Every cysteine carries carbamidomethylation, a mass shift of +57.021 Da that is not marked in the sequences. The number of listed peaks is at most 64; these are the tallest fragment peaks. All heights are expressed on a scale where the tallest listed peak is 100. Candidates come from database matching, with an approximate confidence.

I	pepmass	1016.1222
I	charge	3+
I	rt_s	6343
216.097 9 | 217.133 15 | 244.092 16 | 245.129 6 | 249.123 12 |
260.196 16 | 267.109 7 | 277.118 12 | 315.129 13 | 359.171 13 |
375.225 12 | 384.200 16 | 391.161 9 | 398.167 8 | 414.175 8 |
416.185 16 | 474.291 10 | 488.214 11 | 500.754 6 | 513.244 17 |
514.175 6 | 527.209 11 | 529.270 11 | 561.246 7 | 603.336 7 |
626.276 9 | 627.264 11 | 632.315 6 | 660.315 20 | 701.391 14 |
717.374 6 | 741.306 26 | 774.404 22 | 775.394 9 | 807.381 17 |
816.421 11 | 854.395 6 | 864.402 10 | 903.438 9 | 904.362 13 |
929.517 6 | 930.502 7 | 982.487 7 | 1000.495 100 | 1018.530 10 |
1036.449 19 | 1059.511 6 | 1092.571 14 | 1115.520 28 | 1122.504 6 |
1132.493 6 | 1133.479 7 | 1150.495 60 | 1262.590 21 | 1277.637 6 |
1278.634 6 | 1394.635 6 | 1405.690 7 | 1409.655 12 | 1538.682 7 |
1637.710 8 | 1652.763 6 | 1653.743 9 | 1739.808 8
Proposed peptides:
- VFHEFFGGDNPFNEFFDPEGNEVDLK | 0.99
Mods: none; Elemental formula: C142H188N32O44; Precursor error: -0.3 ppm; Intensity explained: 74%; Bonds covered: 20 of 25; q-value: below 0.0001
Fragment matches:
y9 1000.50
b10 1150.50
y10 1115.52
y7 774.40
y11 1262.59
b5 660.32
b9 1036.45
b6 807.38
b4 513.24
y2 260.20
internal-NE 244.09
b3 384.20
internal-PF-CO 217.13
internal-NPF 359.17
y3 375.23
internal-EF-CO 249.12
y12 1409.66
internal-EF 277.12
internal-PFNE 488.21
internal-PEGNE 527.21
b7 864.40
y4 474.29
internal-PEGNEV 626.28
y8 903.44
internal-FNE 391.16
internal-NE-CO 216.10
internal-PEGN 398.17
b14 1637.71
internal-FHE 414.18
internal-HE 267.11
internal-FHEF 561.25
y13 1538.68
y9-H2O 982.49
b10-NH3 1133.48
y5 603.34
a5 632.32
b10-H2O 1132.49
internal-PF 245.13
y6 717.37
a10 1122.50
y9²⁺ 500.75
b12 1394.64
y14 1652.76

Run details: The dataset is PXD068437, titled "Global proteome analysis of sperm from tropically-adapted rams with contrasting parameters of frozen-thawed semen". Sample organism: Ovis aries. Recorded for this sample: strain: hair sheep. The peptides result from digestion with trypsin. Instrument: Q Exactive Plus.